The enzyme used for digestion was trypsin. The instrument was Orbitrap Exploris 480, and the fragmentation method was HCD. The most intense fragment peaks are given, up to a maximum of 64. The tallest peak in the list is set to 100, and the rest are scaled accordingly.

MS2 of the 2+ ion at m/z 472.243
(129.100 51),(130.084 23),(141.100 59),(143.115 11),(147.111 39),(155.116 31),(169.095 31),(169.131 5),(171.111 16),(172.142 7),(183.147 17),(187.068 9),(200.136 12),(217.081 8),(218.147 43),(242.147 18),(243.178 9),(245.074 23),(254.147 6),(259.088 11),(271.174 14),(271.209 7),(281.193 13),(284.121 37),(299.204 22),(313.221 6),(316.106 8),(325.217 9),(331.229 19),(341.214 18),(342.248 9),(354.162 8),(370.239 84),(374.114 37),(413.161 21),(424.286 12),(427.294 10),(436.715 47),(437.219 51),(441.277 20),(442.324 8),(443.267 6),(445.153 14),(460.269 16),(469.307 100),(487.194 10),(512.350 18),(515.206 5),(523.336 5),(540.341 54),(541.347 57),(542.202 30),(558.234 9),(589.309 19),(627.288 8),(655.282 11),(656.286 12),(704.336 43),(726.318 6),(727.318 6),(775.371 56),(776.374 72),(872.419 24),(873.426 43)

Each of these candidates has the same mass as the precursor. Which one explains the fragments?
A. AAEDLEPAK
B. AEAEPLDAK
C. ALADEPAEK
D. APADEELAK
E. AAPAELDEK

Candidate D: APADEELAK. For the b and y ions, the match counts are 5 for A, 5 for B, 3 for C, 11 for D and 4 for E.

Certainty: almost certain, 99%
Matched peaks:
a_2	141.100
y_7	775.371
y_8++ isotope	437.219
y_1-H2O	129.100
y_8++	436.715
y_6	704.336
y_2	218.147
y_1	147.111
int DEE	374.114
int PAD	284.121
b_2	169.095
int PADEE	542.202
y_8	872.419
y_1-NH3	130.084
int PADE	413.161
y_3	331.229
y_5	589.309
y_4	460.269
int ADEE	445.153
y_2-H2O	200.136
int PADEEL	655.282
int DEEL	487.194
int ADE	316.106
y_3-H2O	313.221
b_7	726.318